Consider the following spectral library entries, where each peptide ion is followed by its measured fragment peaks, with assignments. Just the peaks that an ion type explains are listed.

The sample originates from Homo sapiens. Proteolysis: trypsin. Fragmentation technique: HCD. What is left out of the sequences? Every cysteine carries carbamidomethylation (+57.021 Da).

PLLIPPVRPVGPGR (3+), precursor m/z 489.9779
112.088:2 = imm(R-NH3)
157.109:2 = y1-H2O
158.093:3 = y1-NH3
169.134:2 = PV-CO internal
175.119:13 = y1
183.149:49 = a2
197.129:2 = PV internal
199.181:8 = LL-CO internal
211.144:49 = b2
227.176:6 = LL internal
324.229:26 = b3
386.213:2 = y4
409.318:3 = a4
437.314:2 = b4
450.285:2 = PPVR internal
459.270:5 = y9-NH3^2
467.784:7 = y9^2
507.798:30 = y10-NH3^2
516.310:100 = y10^2
564.336:2 = y11-NH3^2
572.851:16 = y11^2
573.352:16 = y11^2+i
582.337:13 = y6
629.394:31 = y12^2
629.895:33 = y12^2+i
685.936:15 = y13^2
721.412:2 = y7-NH3
917.533:6 = y9-NH3
1014.591:4 = y10-NH3
Certainty: 0.99

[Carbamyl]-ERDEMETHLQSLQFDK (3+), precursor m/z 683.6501
120.081:22 = imm(F)
129.102:38 = y1-H2O
130.086:49 = y1-NH3
147.113:64 = y1
211.119:14 = TH-CO internal
239.114:15 = TH internal
242.150:21 = LQ internal
262.140:59 = y2
329.181:27 = LQS internal
391.161:14 = QFD internal
409.208:48 = y3
444.184:11 = b3
520.236:19 = y4-NH3
527.204:21 = b8-H2O^2
536.211:85 = b8^2
537.268:17 = y4
573.226:25 = b4
592.753:33 = b9^2
608.821:11 = y10^2
648.269:16 = b10-NH3^2
650.350:13 = y5
656.783:54 = b10^2
691.293:61 = b11-H2O^2
700.299:51 = b11^2
704.266:21 = b5
737.383:34 = y6
747.834:22 = b12-H2O^2
756.845:11 = b12^2
805.314:13 = a6
812.363:10 = b13-NH3^2
816.279:12 = b6-NH3
833.309:68 = b6
847.430:14 = y7-H2O
848.417:30 = y7-NH3
865.442:42 = y7
906.364:12 = a7
916.344:31 = b7-H2O
917.336:22 = b7-NH3
934.357:100 = b7
978.524:39 = y8
1071.417:33 = b8
Certainty: 0.99

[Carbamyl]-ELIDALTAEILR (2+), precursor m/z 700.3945
145.061:15 = a1
173.056:77 = b1
175.119:18 = y1
199.181:8 = LI-CO internal
215.139:6 = LT internal
227.176:4 = LI internal
229.118:4 = ID internal
243.134:4 = EI internal
258.145:9 = a2
271.176:4 = y2-NH3
286.140:69 = b2
288.203:10 = y2
300.156:11 = IDA internal
342.202:21 = LID internal
357.213:7 = ALTA internal
371.231:4 = a3
399.223:16 = b3
401.288:12 = y3
514.253:10 = b4
530.331:10 = y4
585.287:6 = b5
601.366:16 = y5
702.415:54 = y6
815.497:29 = y7
886.537:41 = y8
1001.562:100 = y9
1114.647:22 = y10
1227.734:12 = y11
Certainty: 0.99